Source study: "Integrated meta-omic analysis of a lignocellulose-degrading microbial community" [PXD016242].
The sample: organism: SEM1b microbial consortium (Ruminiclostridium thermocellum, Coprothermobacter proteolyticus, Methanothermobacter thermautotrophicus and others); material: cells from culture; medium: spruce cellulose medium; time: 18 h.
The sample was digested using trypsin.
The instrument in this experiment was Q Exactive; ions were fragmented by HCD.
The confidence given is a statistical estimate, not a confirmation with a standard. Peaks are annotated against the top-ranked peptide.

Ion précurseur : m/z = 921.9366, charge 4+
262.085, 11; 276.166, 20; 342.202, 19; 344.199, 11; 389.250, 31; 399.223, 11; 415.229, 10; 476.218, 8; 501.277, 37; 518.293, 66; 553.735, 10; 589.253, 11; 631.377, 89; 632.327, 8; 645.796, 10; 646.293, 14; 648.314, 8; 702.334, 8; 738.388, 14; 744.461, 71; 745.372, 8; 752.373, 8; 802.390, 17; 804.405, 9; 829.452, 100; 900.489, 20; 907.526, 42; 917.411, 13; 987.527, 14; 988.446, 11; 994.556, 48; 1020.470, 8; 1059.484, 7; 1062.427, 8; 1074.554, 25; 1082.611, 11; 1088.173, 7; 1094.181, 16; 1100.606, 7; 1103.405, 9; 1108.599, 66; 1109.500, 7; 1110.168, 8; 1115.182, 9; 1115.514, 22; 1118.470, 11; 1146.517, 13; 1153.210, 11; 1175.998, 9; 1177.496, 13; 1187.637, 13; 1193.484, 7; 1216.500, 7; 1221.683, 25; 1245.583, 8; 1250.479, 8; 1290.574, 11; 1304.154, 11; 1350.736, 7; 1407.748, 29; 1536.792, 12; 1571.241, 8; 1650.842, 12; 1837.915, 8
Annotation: y_2 at 276.166; b_3 at 342.202; y_3 at 389.250; b_4 at 399.223; y_4 at 518.293; y_5 at 631.377; y_6 at 744.461; y_7 at 907.526; y_8 at 994.556; y_9 at 1108.599; y_28^3 at 1115.182; y_28^3 13C at 1115.514; y_10 at 1221.683
Top candidate: DLLGMTADEM(ox)HEVFKEWNEGDLNSYLIEITR
Chance of being right: 0.55
Lower-ranked matches: DLLGM(ox)TADEMHEVFKEWNEGDLNSYLIEITR - 0.35
Same sequence; the site is what is uncertain.
From protein: 6-phosphogluconate dehydrogenase, decarboxylating (gnd, L7VV64); Protein positions: 207-237; Species: Thermoclostridium stercorarium